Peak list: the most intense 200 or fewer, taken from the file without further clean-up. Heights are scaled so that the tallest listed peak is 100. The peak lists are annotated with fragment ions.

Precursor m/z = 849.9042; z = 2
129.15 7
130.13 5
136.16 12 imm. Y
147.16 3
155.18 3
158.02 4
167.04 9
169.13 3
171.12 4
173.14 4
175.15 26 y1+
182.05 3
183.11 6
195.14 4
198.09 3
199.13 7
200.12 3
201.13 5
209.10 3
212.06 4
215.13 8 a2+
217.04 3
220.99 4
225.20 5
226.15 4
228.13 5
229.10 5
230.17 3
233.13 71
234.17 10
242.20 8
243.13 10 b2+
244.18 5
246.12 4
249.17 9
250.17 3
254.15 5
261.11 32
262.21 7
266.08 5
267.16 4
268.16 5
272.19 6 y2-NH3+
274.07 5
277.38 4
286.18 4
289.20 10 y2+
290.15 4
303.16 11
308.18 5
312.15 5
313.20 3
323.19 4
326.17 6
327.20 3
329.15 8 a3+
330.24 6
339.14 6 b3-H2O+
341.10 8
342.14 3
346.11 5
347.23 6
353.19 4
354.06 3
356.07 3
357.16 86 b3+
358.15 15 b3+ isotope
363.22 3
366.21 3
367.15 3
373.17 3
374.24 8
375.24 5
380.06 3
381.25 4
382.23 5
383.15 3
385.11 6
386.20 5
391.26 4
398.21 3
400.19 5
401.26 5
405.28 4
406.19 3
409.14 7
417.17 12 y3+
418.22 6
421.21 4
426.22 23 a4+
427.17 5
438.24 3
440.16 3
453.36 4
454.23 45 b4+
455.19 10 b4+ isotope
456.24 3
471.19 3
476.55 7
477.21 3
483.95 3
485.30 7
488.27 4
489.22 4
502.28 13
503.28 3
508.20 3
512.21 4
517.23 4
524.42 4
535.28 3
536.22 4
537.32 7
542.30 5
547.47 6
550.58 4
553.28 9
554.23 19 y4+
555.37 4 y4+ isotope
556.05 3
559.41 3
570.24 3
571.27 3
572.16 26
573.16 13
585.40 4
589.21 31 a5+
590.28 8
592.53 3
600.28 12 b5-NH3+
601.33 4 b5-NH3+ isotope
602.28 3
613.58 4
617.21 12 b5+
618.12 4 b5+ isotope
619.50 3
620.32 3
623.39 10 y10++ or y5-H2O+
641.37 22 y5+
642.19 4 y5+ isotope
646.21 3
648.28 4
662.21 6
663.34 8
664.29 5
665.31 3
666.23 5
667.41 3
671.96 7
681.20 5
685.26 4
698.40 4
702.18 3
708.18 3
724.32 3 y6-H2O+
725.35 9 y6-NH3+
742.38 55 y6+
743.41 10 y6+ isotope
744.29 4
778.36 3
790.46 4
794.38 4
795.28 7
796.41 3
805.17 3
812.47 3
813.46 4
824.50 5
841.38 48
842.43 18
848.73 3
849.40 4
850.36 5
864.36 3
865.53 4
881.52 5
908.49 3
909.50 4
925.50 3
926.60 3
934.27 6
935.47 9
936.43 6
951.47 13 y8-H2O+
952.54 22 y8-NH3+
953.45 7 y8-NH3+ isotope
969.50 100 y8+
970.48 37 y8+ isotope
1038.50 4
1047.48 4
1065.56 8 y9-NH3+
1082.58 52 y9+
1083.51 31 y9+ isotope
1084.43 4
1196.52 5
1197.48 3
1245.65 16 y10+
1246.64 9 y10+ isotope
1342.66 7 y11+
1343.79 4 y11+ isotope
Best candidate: [Ammonia-loss]-QMNPYIQVTSHQNR [almost certain]
Modifications: ammonia loss on the N-terminus; Chemical formula: C72H111N23O23S; Calculated mass: 1697.7944 Da; Error: -0.3 ppm; Backbone bonds with an ion: 11 of 13; Source protein: Ubiquitin-like modifier-activating enzyme 1 (Uba1, Q02053); Protein's organism: Mus musculus; Neutral mass: 1697.794 Da; Stretches of unproven order: Q1-M2, Q7-V8

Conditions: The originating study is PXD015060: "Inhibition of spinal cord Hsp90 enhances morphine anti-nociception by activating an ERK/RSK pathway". Derived from Mus musculus. Sample conditions: material: spinal cord lysate; extract: SDS-PAGE gel slice, in-gel trypsin digest. Measured on Orbitrap Fusion Lumos. Low-resolution MS/MS; allow 0.5 m/z on fragment masses.